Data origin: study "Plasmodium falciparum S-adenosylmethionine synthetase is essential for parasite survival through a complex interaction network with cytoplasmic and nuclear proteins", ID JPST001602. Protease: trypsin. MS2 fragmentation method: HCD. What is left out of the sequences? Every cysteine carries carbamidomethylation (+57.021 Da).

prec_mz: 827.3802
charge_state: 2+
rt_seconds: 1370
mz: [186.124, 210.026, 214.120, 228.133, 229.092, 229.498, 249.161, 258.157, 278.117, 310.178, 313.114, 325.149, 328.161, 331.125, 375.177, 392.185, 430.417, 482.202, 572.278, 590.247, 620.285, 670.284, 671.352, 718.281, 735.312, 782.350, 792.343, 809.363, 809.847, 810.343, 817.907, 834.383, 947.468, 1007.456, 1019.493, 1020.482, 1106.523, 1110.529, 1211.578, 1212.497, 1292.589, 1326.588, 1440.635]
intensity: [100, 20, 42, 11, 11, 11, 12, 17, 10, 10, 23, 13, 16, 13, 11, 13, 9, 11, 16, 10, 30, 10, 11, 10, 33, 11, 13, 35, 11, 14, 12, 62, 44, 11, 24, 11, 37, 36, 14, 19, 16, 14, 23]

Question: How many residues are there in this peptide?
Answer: 14 residues long.

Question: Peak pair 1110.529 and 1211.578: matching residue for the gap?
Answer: It works out to 101.049, which fits threonine (T) (residue mass 101.048).

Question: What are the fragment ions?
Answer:
| m/z | ion |
|---|---|
| 620.285 | y5 |
| 735.312 | y6 |
| 834.383 | y7 |
| 947.468 | y8 |
| 1110.529 | y9 |
| 1211.578 | y10 |
| 214.120 | b2 |
| 328.161 | b3 |
| 718.281 | y6-NH3 |
| 186.124 | a2 |
| 229.092 | internal NN |
| 313.114 | internal NDT-H2O |
| 331.125 | internal NDT |

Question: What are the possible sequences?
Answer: NVNDTYIVDNNNMK - 99%

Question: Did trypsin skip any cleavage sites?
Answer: No site was missed.